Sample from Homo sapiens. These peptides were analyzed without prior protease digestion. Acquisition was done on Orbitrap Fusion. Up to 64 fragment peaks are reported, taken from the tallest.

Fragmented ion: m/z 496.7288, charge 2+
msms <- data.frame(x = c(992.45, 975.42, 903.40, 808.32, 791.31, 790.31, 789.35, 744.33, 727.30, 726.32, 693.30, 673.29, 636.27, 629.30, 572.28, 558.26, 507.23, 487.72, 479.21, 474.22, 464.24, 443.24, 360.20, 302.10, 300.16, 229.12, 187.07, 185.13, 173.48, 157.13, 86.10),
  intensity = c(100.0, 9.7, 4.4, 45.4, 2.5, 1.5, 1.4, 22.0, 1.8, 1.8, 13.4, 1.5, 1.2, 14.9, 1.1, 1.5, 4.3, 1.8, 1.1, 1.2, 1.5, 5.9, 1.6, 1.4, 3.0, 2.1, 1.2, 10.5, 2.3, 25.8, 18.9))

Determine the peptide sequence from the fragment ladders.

A precursor at m/z 496.7288 with charge 2+ means a neutral mass of 991.443 Da.

From the C-terminus, the y series, with water plus one proton (19.018) as its origin:
y ion 360.20: +341.18 = a gap (residues unknown)
y ion 507.23: +147.03 = M(+15.99)
y ion 636.27: +129.04 = E
y ion 693.30: +57.03 = G
y ion 808.32: +115.02 = D
From the last y ion to the whole peptide (MH+): 184.13 = a gap (could be A + L/I, in either order)

b ions, from the N-terminus, starting at a proton (1.007):
b2 185.13: +184.12 = a gap (could be A + L/I, in either order)
b3 300.16: +115.03 = D
b ion 789.35: +489.19 = a gap (residues unknown)
b ion 903.40: +114.05 = N
Interval from the last b ion to the full peptide (MH+ less H2O): 71.04 = A

b 789.35 plus y 360.20 differs from the neutral mass plus two protons by 156.09 = R

That gives <184.12>DGEM(+15.99)RNA; these steps do not settle the rest.

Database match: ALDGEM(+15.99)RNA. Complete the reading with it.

Gap 184.12 -> AL (184.121)
Calculated mass 991.439 Da; observed 991.443 Da.

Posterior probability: 99%
Fragment ions: 86.10 [imm. L/I] | 157.13 [a(2)+] | 185.13 [b(2)+] | 187.07 [y(2)-NH3+] | 229.12 [int. LD] | 300.16 [b(3)+] | 302.10 [int. DGE] | 360.20 [y(3)+] | 443.24 [y(4)-CH4SO+] | 487.72 [precursor-H2O++] | 507.23 [y(4)+] | 572.28 [y(5)-CH4SO+] | 629.30 [y(6)-CH4SO+] | 636.27 [y(5)+] | 693.30 [y(6)+] | 744.33 [y(7)-CH4SO+] | 789.35 [b(7)+] | 790.31 [y(7)-H2O+] | 791.31 [y(7)-NH3+] | 808.32 [y(7)+] | 903.40 [b(8)+] | 992.45 [precursor+]